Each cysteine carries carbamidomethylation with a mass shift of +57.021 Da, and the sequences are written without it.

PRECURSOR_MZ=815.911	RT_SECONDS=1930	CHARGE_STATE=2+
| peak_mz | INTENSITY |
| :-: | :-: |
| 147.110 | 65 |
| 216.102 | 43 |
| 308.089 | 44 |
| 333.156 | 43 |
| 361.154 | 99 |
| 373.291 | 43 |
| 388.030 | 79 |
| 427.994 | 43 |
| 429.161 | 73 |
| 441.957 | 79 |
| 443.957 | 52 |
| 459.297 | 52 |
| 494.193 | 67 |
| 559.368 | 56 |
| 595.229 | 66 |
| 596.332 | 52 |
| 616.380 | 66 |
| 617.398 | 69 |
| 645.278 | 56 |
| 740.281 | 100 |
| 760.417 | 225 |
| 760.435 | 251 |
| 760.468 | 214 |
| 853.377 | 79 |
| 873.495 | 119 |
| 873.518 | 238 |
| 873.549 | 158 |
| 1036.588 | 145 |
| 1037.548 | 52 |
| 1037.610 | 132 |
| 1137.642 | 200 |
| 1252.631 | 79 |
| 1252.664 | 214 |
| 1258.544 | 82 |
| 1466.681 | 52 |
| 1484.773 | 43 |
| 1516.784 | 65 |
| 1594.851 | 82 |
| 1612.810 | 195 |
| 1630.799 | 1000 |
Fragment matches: 147.110 [y1]; 559.368 [y4]; 616.380 [y5]; 760.435 [y7]; 873.518 [y8]; 1036.588 [y9]; 1137.642 [y10]; 1252.664 [y11]; 1516.784 [y13]; 216.102 [b3]; 494.193 [b5]; 595.229 [b6]; 1258.544 [b12]; 361.154 [b4-H2O]; 740.281 [b7-H2O]; 853.377 [b8-H2O]; 1466.681 [b14-H2O]
Likeliest peptide: GGTYDTYIGSGWLIK (confident, 99%)
Modifications: none
Elemental formula: C76H111N17O23
Backbone bonds with an ion: 11 of 14
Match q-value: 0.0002
Precursor neutral mass: 1629.807 Da
Stretches of unproven order: G9-S10

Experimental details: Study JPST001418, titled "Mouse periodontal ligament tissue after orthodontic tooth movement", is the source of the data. Biological source: Mus musculus. The study profiles the extracellular matrix proteome of mouse molar periodontal ligament and how it changes under mechanical loading. Orthodontic tooth movement was induced with a coil spring for 14 days, the contralateral molar served as control, and the mesial (compression) and distal (tension) sides of the ligament were laser-microdissected and analysed separately. The sample: strain: C57BL/6J; material: periodontal ligament, distal side (tension); treatment: orthodontic tooth movement (Ni-Ti coil spring, 25 gf); time: 14 days. Peptides were produced with trypsin as the protease. The data come from TripleTOF 5600.